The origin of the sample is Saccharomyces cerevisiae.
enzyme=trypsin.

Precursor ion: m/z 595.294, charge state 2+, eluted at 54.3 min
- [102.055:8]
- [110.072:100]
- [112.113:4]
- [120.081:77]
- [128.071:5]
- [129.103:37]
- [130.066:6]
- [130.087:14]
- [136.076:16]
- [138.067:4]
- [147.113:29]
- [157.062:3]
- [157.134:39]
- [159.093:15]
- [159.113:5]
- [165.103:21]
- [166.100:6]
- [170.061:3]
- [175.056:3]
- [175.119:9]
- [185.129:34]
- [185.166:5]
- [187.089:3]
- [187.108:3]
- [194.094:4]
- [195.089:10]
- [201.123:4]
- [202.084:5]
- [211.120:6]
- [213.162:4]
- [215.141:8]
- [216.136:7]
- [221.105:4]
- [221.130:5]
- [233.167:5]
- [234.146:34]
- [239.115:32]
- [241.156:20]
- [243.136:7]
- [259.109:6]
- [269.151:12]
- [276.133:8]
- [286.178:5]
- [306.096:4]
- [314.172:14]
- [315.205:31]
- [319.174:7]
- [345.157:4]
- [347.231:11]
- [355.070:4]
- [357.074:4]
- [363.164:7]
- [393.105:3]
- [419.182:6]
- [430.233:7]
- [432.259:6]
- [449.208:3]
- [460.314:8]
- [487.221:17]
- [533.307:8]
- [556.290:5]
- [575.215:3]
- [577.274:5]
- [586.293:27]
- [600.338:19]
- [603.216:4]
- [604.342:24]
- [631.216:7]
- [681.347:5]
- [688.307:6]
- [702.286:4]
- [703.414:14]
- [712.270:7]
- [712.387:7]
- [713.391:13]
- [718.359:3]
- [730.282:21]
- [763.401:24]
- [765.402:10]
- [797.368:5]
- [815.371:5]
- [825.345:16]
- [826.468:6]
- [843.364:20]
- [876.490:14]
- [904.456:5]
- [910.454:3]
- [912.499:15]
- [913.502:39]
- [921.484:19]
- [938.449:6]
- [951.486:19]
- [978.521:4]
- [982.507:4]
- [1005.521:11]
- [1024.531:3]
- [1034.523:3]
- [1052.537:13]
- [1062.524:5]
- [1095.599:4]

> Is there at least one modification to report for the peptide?
Yes. Modification list: methylthio (MMTS) blocking on C5.

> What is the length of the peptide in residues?
10 amino acid residues.

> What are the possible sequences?
HTWGC(mmts)VLLSK
Certainty: 0.99
Lower-ranked matches: none found

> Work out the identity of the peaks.
Imm-H (110.072), y1-H2O (129.103), y2 (234.146), b2 (239.115), y1 (147.113), precursor-H2O^2 (586.293), b6 (730.282), b7 (843.364), y8 (951.486), b7-H2O (825.345), Imm-W (159.093), y1-NH3 (130.087), y9 (1052.537), y3 (347.231), y7 (765.402), y4 (460.314), b6-H2O (712.270), b5 (631.216), y2-H2O (216.136), a2 (211.120), b8-H2O (938.449), int GC(mmts)VL (419.182), a7 (815.371), int TWG (345.157), a5 (603.216), a6 (702.286), b2-H2O (221.105), int GC(mmts)V (306.096), int WGC(mmts) (393.105), y9-H2O (1034.523)

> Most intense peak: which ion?
Peak at m/z 110.072, assigned Imm-H: the immonium ion of histidine.

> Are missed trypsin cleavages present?
It has none.